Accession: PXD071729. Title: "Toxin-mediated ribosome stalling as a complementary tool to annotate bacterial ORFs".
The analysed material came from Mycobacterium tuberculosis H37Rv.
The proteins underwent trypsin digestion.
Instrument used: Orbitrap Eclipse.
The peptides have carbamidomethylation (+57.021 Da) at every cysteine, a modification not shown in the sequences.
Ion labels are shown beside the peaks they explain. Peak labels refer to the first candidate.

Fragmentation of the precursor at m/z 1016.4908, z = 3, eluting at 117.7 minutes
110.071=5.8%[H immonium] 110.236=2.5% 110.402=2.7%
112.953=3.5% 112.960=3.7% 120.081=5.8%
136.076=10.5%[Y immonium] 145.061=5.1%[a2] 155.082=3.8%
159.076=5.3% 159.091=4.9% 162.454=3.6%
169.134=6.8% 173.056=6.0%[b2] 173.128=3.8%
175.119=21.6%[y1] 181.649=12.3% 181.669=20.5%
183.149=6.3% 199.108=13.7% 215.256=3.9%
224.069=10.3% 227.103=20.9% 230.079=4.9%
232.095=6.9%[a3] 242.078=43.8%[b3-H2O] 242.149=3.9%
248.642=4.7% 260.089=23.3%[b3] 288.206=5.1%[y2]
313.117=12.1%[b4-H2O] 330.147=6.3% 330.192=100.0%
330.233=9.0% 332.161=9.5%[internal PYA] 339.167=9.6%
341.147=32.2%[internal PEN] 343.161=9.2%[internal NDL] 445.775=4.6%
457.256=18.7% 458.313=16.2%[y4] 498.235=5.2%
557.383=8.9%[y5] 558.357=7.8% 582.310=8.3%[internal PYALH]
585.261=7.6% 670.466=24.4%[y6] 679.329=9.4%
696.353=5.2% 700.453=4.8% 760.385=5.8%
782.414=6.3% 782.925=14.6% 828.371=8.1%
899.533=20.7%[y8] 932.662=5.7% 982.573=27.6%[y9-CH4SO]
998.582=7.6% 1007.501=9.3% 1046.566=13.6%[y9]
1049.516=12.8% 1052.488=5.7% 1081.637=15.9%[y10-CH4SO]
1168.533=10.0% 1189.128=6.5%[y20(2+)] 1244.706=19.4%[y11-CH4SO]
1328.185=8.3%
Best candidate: DGSAPENPYALHMDLQYVM[Oxidation]NDLVGIIR
Match confidence: 0.90
Chemical formula: C133H207N35O43S2
Calculated mass: 3046.4528 Da
Bonds covered: 10 of 26
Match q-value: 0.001
Protein match: Probable succinate dehydrogenase [iron-sulfur subunit] (Succinic dehydrogenase) (Rv0248c, O53670)